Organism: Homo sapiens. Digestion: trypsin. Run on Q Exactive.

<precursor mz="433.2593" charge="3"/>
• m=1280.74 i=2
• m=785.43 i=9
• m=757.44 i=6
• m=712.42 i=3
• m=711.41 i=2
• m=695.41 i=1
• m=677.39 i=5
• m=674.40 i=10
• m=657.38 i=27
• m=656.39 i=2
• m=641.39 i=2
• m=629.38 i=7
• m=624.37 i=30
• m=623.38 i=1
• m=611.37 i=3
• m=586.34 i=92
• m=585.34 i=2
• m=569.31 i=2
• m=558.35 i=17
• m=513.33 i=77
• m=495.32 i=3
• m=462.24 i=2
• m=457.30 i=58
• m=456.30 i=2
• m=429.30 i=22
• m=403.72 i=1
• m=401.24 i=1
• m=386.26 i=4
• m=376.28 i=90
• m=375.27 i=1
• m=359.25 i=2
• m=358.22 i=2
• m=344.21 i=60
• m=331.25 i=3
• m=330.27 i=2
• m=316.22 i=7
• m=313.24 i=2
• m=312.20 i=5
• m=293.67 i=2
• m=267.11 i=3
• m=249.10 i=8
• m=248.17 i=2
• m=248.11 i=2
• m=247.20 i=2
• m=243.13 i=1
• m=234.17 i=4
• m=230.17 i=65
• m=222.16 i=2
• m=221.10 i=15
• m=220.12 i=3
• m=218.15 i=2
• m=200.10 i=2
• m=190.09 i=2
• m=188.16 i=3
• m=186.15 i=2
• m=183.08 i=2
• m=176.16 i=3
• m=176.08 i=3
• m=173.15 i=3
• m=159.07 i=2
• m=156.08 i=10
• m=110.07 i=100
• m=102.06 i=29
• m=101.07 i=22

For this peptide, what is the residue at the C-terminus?
Lysine [K].

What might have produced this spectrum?
[TMT6plex]-NLEAQHK[TMT6plex] (almost certain)

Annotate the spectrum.
y1 +K[TMT6plex] 376.28 | y2 +H 513.33 | y3 +Q 641.39 | y4 +A 712.42 | b1 +[TMT6plex]-N 344.21 | b2 +L 457.30 | b3 +E 586.34 | b4 +A 657.38 | b5 +Q 785.43 | y1-NH3 359.25 | y2-H2O 495.32 | y3-H2O 623.38 | y3-NH3 624.37 | y4-NH3 695.41 | b3-NH3 569.31 | a1 316.22 | a2 429.30 | a3 558.35 | a4 629.38 | a5 757.44 | AQ internal 200.10 | LE internal 243.13 | immonium Q 101.07 | immonium E 102.06 | immonium H 110.07 | cleaved tag 230.17

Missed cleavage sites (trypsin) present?
The peptide contains none.